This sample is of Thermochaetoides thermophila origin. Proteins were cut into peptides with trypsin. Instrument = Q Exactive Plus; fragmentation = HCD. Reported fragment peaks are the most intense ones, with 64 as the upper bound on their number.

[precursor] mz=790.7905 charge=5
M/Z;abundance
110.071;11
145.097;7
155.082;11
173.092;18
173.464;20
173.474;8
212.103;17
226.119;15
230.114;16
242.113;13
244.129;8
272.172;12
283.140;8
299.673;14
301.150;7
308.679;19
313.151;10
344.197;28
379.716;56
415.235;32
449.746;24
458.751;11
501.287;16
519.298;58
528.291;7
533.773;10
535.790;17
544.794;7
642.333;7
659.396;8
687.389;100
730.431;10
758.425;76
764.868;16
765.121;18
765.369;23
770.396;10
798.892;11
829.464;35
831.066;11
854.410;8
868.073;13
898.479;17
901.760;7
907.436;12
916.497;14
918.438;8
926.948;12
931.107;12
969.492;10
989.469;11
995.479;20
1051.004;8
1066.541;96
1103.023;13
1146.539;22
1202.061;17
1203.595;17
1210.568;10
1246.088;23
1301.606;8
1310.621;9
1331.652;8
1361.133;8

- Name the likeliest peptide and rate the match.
  - [TMT6plex]-TSTPAAASATAATQAQSSQHQQHQQHPAQQNQQPR (0.99)

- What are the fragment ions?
  immonium H	110.071
internal-AT-CO	145.097
internal-AT-H2O	155.082
internal-AT	173.092
internal-TQ-H2O	212.103
internal-QP	226.119
internal-TQ	230.114
internal-ATA	244.129
y2	272.172
internal-ATQ-H2O	283.140
internal-ATQ	301.150
b3-H2O	501.287
b3	519.298
y4	528.291
y9²⁺	533.773
y5	642.333
a5	659.396
b5	687.389
a6	730.431
b6	758.425
y6	770.396
y13²⁺	798.892
b7	829.464
y14-NH3²⁺	854.410
b8-H2O	898.479
y23³⁺	907.436
b8	916.497
y15-NH3²⁺	918.438
y15²⁺	926.948
y24³⁺	931.107
y8	969.492
y16²⁺	995.479
y17-NH3²⁺	1051.004
y9	1066.541
y18²⁺	1103.023
y19²⁺	1146.539
y20-NH3²⁺	1202.061
y10	1203.595
y20²⁺	1210.568
y11	1331.652

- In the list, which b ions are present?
  b3, b5, b6, b7 and b8.